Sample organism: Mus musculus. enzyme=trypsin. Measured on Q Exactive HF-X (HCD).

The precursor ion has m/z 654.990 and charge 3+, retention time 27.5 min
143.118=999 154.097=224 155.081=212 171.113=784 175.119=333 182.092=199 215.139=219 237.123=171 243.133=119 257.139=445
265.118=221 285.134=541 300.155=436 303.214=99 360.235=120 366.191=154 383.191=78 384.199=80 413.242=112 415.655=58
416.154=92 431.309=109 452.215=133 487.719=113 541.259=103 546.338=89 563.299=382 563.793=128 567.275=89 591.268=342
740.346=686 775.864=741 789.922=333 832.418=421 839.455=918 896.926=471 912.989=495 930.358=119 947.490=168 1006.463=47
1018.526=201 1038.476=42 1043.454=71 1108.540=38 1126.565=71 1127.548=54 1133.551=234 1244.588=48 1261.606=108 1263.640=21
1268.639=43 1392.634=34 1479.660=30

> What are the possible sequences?
AVELASMQDANGSEEKRK
Reliability: 99%

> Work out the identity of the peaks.
303.214 y2
431.309 y3
947.490 y8
1018.526 y9
1133.551 y10
567.275 y10(2+)
1261.606 y11
740.346 y13(2+)
775.864 y14(2+)
896.926 y16(2+)
171.113 b2
300.155 b3
413.242 b4
1244.588 y11-17
143.118 a2
215.139 EL-28 internal
243.133 EL internal

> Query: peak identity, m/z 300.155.
The ion at m/z 300.155 is b3, corresponding to the first 3 residues (AVE), charge 1+.